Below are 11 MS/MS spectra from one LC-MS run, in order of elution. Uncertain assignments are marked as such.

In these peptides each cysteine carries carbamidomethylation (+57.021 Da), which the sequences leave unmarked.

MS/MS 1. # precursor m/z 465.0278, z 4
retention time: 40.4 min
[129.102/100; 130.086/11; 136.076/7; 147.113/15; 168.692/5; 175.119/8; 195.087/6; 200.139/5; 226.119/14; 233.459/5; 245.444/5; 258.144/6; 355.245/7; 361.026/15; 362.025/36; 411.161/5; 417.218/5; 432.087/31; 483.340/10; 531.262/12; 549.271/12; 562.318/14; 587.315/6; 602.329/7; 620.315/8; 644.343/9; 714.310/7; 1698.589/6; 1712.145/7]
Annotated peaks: none
Proposed peptide: unassigned

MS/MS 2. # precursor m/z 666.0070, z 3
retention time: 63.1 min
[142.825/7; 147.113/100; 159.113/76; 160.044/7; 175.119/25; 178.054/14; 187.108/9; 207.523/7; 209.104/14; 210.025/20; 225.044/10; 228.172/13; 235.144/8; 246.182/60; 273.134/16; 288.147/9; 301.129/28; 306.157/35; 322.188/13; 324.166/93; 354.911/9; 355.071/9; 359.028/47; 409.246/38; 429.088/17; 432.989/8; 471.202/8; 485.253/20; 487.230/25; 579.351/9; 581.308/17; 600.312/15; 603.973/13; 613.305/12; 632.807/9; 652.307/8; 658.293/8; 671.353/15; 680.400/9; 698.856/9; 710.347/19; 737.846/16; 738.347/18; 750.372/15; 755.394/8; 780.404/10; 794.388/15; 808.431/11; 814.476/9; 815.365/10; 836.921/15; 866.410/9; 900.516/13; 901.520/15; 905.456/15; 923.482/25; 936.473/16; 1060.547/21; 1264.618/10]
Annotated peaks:
- y1+, 147.113
- a2+, 159.113
- b2+, 187.108
- internal AH, 209.104
- y2-H2O+, 228.172
- y2+, 246.182
- internal HY-CO, 273.134
- internal HY, 301.129
- b3-H2O+, 306.157
- internal LAH, 322.188
- b3+, 324.166
- y3+, 409.246
- internal HYLA, 485.253
- b4+, 487.230
- y5+, 579.351
- b5+, 600.312
- y15+++, 603.973
- b6+, 671.353
- y6+, 680.400
- y12++, 698.856
- b13++, 737.846
- b13++ 13C, 738.347
- y13++, 755.394
- b14++, 794.388
- y14++, 836.921
- y15++, 905.456
- y8+, 923.482
- b8+, 936.473
- y9+, 1060.547
Proposed peptide: SVHYLAHQHDQTGIYVK [99%]

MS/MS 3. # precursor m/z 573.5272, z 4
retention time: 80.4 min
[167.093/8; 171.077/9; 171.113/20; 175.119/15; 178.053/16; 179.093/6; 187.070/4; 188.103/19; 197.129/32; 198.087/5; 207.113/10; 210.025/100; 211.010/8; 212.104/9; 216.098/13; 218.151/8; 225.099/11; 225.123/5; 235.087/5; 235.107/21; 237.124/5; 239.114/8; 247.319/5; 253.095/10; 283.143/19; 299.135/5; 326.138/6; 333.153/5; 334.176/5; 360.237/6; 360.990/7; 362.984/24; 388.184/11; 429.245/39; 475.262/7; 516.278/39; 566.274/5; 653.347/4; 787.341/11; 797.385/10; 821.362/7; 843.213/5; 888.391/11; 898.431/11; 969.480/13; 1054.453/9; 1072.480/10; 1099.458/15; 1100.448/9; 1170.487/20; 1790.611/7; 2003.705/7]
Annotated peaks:
- a2+, 197.129
- b2-H2O+, 207.113
- y2+, 218.151
- b2+, 225.123
- internal SPN, 299.135
- b3+, 388.184
- y4+, 429.245
- y5+, 516.278
- y6+, 653.347
- b6+, 787.341
- y8+, 797.385
- b7+, 888.391
- y9+, 898.431
- y10+, 969.480
- b9-H2O+, 1054.453
- b9+, 1072.480
Proposed peptide: [-17.0265]-QLYFDHTPSHLATSGHSPNAK [99%]

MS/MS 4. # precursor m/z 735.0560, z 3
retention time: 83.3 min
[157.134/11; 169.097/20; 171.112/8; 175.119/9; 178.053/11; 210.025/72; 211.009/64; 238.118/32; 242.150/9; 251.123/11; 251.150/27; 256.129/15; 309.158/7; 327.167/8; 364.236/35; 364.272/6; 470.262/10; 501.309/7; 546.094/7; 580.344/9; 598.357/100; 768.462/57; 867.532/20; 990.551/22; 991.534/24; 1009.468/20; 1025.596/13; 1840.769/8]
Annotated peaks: none
Proposed peptide: no confident match

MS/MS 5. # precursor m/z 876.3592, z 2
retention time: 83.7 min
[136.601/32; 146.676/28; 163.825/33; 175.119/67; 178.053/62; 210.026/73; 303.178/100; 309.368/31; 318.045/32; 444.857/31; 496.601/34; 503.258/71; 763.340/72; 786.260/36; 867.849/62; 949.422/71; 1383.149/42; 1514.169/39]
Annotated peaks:
- y1+, 175.119
- y2+, 303.178
- y4+, 503.258
- y6+, 763.340
- parent-NH3++, 867.849
- y7+, 949.422
Proposed peptide: QGSDYDHWMEAEQR [90%]

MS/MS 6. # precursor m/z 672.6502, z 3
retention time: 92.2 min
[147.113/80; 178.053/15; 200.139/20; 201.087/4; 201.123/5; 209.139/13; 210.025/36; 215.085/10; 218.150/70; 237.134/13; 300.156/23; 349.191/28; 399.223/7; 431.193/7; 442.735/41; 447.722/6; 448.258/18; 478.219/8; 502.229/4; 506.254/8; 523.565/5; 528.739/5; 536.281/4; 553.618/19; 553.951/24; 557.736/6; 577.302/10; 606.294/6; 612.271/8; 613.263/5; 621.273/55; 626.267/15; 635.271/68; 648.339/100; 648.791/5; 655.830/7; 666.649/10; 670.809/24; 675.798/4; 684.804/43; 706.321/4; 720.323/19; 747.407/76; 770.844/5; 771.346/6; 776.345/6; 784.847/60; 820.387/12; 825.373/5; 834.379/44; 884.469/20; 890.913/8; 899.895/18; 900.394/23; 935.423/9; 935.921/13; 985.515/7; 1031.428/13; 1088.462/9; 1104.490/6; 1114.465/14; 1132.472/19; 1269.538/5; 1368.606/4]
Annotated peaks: none
Proposed peptide: none found

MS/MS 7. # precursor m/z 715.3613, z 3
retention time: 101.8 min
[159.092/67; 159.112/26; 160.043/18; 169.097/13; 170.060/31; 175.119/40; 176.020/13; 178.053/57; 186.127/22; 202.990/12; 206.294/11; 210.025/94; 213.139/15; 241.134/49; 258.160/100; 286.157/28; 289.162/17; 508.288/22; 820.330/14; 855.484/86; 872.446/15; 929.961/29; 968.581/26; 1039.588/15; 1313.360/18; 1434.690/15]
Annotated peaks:
- immonium W, 159.092
- y1+, 175.119
- a2+, 258.160
- b2+, 286.157
- y4+, 508.288
- y7+, 855.484
- y15++, 872.446
- y16++, 929.961
- y8+, 968.581
- y9+, 1039.588
Proposed peptide: WVDSVEDHHALPLHSVFR [90%]

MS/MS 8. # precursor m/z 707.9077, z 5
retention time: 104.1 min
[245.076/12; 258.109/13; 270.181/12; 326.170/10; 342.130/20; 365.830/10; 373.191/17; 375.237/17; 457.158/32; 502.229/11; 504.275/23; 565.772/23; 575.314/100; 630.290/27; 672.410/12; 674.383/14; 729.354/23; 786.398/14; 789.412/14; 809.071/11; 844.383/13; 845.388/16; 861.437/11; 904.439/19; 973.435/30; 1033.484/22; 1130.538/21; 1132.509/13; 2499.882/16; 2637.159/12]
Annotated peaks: none
Proposed peptide: unassigned

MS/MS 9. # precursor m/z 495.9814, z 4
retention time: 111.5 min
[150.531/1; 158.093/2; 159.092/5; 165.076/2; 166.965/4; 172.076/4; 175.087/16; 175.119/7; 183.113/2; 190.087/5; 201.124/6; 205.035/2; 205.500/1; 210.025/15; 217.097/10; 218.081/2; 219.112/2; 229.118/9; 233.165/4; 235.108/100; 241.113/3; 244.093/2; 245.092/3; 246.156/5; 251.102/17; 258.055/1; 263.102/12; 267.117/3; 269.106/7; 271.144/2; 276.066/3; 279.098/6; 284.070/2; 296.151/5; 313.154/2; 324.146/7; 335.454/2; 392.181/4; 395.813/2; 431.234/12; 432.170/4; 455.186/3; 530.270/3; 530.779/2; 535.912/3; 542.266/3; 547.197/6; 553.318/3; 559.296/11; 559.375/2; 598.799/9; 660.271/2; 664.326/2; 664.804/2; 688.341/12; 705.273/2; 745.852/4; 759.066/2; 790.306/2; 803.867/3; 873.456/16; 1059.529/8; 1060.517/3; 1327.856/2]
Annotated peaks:
- y1-NH3+, 158.093
- immonium W, 159.092
- y1+, 175.119
- internal ID-CO, 201.124
- internal ID, 229.118
- a2+, 235.108
- internal MH-CO, 241.113
- b2-H2O+, 245.092
- y2+, 246.156
- internal DY-CO, 251.102
- b2+, 263.102
- internal MH, 269.106
- internal DY, 279.098
- internal HW-CO, 296.151
- internal HW, 324.146
- internal IDY, 392.181
- y4+, 431.234
- internal YMH, 432.170
- internal MHW, 455.186
- y9++, 530.270
- y13+++, 535.912
- y5-NH3+, 542.266
- internal DYMH, 547.197
- y5+, 559.296
- y10++, 598.799
- y11++, 664.326
- y6+, 688.341
- y12++, 745.852
- y8+, 873.456
- y9+, 1059.529
Proposed peptide: DFIDYMHWGKEQGQAR [99%]

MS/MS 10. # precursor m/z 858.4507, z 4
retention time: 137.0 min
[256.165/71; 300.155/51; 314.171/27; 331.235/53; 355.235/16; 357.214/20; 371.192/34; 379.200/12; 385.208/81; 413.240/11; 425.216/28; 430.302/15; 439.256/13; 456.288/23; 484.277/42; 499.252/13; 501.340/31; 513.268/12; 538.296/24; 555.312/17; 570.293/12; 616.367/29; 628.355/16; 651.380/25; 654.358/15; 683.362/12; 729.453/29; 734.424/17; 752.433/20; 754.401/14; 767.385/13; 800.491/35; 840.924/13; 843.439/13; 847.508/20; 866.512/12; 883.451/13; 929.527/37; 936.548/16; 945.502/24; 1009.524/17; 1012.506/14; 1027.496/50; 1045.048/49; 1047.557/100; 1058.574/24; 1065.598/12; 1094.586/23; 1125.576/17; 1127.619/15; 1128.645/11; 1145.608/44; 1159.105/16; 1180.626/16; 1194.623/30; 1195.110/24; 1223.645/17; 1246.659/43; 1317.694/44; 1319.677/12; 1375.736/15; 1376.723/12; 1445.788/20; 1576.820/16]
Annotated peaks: none
Proposed peptide: unassigned

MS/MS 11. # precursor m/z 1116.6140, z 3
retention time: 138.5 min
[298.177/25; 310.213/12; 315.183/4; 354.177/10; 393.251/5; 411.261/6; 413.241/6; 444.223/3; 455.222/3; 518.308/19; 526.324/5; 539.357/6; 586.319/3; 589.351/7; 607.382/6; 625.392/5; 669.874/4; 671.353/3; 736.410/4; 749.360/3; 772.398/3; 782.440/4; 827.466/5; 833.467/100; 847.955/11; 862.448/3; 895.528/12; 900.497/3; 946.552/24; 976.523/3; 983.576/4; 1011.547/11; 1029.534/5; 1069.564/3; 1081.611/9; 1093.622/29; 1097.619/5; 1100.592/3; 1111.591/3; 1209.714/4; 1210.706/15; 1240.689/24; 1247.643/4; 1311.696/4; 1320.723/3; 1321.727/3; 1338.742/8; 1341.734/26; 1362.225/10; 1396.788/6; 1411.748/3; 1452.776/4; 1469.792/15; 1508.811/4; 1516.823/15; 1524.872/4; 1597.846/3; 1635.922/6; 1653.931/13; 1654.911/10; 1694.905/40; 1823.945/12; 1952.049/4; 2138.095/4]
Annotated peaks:
- b3-H2O+, 298.177
- internal PLV, 310.213
- internal WK, 315.183
- internal PQQ, 354.177
- internal PLVT, 411.261
- b4+, 413.241
- internal WKE, 444.223
- internal PQQT, 455.222
- y4+, 518.308
- b5+, 526.324
- internal PLVTK, 539.357
- y5+, 589.351
- b6-H2O+, 607.382
- b6+, 625.392
- y6+, 736.410
- internal PQQTFF, 749.360
- b14++, 827.466
- y7+, 833.467
- y14++, 847.955
- y8+, 946.552
- y16++, 976.523
- b9+, 983.576
- y25+++, 1011.547
- y17++, 1069.564
- y9+, 1093.622
- b10+, 1097.619
- b11+, 1210.706
- y10+, 1240.689
- y20++, 1247.643
- y21++, 1311.696
- y11+, 1341.734
- y22++, 1362.225
- b12+, 1396.788
- y23++, 1411.748
- y12-NH3+, 1452.776
- y12+, 1469.792
- y25++, 1516.823
- b13+, 1524.872
- y13+, 1597.846
- b14-H2O+, 1635.922
- b14+, 1653.931
- y14+, 1694.905
- y15+, 1823.945
- y16+, 1952.049
Proposed peptide: TTLPLVTKENIWKEPQQTFFLPFAPFVR [99%]

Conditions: The study covers Leishmania tarentolae and Trypanosoma cruzi cruzi. Proteins were cut into peptides with trypsin. Run on Q Exactive, fragmented with HCD.